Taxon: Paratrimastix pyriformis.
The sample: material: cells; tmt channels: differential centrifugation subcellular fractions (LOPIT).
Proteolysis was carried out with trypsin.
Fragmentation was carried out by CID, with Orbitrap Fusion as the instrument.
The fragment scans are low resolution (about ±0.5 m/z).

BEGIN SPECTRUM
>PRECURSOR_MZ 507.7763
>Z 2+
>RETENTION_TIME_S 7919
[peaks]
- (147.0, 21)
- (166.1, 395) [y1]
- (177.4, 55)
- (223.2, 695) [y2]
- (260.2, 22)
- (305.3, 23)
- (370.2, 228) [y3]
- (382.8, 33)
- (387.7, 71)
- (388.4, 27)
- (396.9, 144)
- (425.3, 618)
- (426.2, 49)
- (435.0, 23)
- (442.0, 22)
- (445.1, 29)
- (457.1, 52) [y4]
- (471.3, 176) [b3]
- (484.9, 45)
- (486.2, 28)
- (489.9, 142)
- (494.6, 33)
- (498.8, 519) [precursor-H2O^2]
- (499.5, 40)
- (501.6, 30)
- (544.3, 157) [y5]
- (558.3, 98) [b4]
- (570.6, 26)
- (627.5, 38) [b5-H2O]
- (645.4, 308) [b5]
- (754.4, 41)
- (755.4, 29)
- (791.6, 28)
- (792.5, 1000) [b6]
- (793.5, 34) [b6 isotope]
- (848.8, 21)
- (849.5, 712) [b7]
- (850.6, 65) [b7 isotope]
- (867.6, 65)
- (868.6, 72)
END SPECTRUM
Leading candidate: (+229.16)-AGISSFGF, probability 0.99
Mods: a TMT 6/10/11-plex tag on the N-terminus; Theoretical neutral mass: 1013.5385 Da; Error: -0.4 ppm; Share of listed intensity explained: 72%; Cleavages seen: 5 of 7; Source protein: Narbonolide/10-deoxymethynolide synthase PikA1 (PAPYR_8948, A0ABQ8U9J5); Position in protein: 9689-9696; Taxon: Paratrimastix pyriformis; Cleavage: one end was not made by the enzyme